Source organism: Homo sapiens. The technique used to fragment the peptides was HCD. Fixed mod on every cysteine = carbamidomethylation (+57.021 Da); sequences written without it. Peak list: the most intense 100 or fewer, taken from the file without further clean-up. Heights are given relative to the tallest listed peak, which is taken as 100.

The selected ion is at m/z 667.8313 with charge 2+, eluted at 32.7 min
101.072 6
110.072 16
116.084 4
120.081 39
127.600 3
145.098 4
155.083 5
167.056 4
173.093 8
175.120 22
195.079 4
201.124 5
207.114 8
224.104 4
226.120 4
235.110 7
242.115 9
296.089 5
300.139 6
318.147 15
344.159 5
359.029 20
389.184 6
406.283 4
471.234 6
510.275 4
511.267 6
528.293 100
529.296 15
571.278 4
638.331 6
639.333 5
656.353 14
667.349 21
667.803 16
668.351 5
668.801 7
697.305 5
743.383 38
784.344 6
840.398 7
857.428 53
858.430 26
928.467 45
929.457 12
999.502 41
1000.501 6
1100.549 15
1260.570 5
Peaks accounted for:
528.293,y4
857.428,y7
928.467,y8
999.502,y9
120.081,imm. F
743.383,y6
858.430,y7 iso1
175.120,y1
529.296,y4 iso1
318.147,b3-H2O
1100.549,y10
656.353,y5
207.114,a2
173.093,TA internal
840.398,y7-NH3
235.110,b2
101.072,imm. Q
511.267,y4-NH3
1000.501,y9 iso1
389.184,b4-H2O
155.083,TA-H2O internal
344.159,AANS internal
145.098,TA-CO internal
226.120,QP internal
Peptide call: FSTAANSQPQQR [near certain]
Modifications: none
Error: +7.9 ppm
Neutral mass: 1333.648 Da